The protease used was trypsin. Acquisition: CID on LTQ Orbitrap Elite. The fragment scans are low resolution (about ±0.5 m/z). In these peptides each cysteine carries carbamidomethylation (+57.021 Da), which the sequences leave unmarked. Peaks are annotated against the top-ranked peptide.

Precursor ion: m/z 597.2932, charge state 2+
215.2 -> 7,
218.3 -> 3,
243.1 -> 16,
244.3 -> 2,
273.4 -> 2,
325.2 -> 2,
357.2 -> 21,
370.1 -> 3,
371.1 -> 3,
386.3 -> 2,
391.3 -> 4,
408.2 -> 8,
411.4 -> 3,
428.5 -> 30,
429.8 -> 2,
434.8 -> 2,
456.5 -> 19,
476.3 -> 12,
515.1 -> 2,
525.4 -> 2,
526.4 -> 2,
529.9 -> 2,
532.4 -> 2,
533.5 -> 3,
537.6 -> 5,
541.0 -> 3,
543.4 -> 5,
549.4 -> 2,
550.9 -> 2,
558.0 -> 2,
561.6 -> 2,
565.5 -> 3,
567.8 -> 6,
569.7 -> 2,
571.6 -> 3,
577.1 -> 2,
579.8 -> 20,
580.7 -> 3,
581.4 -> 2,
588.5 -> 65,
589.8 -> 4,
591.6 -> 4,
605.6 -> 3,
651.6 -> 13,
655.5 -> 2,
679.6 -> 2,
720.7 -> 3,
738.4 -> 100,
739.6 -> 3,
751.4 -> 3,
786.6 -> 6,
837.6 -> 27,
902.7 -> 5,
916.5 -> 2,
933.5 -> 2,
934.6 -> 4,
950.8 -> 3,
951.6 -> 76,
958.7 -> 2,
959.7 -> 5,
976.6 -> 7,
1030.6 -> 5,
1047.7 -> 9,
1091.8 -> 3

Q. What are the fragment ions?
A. y2 = 218.3 | y3 = 408.2 | y4 = 537.6 | y5 = 651.6 | y6 = 738.4 | y7 = 837.6 | y8 = 951.6 | y8++ = 476.3 | y9++ = 541.0 | b2 = 243.1 | b3 = 357.2 | b4 = 456.5 | b5 = 543.4 | b7 = 786.6 | b8 = 976.6 | b9 = 1047.7 | y3-NH3 = 391.3 | y8-H2O = 933.5 | y8-NH3 = 934.6 | b5-H2O = 525.4 | b8-H2O = 958.7 | b9-NH3 = 1030.6 | a2 = 215.2 | a4 = 428.5 | parent-H2O++ = 588.5 | y6 isotope = 739.6

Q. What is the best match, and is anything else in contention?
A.
- LENVSNEW(kyn)AK (very likely, 90%)

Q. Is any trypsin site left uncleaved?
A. Count: 0.

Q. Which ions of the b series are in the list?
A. b2, b3, b4, b5, b7, b8 and b9.

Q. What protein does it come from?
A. T1N6.22 protein (T1N6.22, Q9LQ75), residues 199 to 208 (not unique: other genes encoding it, 3).